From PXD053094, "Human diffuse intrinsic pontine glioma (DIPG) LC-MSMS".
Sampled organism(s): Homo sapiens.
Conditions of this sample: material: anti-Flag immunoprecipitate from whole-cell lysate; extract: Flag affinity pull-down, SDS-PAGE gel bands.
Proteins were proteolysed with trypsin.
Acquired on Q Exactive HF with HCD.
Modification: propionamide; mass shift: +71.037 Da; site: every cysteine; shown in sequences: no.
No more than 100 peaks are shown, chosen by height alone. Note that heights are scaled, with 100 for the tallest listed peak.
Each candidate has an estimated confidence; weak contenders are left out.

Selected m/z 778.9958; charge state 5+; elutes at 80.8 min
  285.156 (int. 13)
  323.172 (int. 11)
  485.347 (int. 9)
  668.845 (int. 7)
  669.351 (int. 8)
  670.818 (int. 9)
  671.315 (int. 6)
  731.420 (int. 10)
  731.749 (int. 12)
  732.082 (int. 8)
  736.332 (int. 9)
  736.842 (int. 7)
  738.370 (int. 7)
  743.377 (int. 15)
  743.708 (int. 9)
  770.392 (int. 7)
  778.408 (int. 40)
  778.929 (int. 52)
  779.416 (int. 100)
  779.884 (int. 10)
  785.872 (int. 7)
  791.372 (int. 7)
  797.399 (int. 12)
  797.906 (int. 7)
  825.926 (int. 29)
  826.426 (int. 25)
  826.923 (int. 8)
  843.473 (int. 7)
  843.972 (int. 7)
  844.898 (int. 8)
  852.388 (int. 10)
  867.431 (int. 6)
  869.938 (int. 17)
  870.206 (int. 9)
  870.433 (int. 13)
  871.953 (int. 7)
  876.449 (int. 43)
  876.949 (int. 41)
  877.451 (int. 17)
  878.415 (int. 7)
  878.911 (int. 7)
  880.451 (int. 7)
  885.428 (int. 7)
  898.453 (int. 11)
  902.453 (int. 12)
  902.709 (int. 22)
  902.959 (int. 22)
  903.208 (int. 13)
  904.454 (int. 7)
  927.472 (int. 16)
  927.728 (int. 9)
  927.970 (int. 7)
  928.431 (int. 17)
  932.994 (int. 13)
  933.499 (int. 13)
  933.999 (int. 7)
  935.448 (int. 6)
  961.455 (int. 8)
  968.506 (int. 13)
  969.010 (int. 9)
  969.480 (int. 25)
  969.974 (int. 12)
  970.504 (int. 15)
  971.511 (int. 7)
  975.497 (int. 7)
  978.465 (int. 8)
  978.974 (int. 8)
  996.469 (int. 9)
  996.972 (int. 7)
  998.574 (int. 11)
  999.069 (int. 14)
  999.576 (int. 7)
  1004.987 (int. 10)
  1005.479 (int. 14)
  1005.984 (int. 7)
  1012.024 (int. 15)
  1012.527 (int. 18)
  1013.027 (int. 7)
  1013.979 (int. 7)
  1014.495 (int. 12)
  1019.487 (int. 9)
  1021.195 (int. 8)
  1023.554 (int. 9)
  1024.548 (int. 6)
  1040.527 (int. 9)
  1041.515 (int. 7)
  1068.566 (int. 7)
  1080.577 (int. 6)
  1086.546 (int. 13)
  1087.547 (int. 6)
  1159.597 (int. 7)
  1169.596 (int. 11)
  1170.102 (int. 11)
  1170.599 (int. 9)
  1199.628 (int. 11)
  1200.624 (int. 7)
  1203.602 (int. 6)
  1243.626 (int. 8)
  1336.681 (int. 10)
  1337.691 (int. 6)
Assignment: ANVMSSQLHSLTHFSDISALTGGTVHLDEDQNPIKK [high]
Mods: none | Calculated mass: 3889.9269 Da | Precursor mass error: +4.0 ppm | Explained intensity: 41% | Cleavages seen: 13 of 35 | Protein match: Neuroguidin (NGDN, Q8NEJ9) | Location: 262-297 | Organism: Homo sapiens | Neutral mass: 3889.943 Da
Peak annotations:
ion	m/z
y4	485.347
y9	1086.546
y10	1199.628
y11	1336.681
y11^2	668.845
y14^2	797.399
y15^2	825.926
y16^2	876.449
y17^2	932.994
y18^2	968.506
y19^2	1012.024
y20^2	1068.566
y22^2	1169.596
b3	285.156
b16^2	878.415
b18^2	978.465
b19^2	1013.979
y16-18^2	867.431
b18-18^2	969.480
b19-18^2	1004.987
b19-17^2	1005.479
y11^2 M+1	669.351
y14^2 M+1	797.906
y15^2 M+1	826.426
y15^2 M+2	826.923
y16^2 M+1	876.949
y16^2 M+2	877.451
b16^2 M+1	878.911
y17^2 M+1	933.499
y17^2 M+2	933.999
y18^2 M+1	969.010
b18-18^2 M+1	969.974
b18^2 M+1	978.974
b19-17^2 M+1	1005.984
y19^2 M+1	1012.527
y19^2 M+2	1013.027
y9 M+1	1087.547
y22^2 M+1	1170.102
y22^2 M+2	1170.599
y10 M+1	1200.624
y11 M+1	1337.691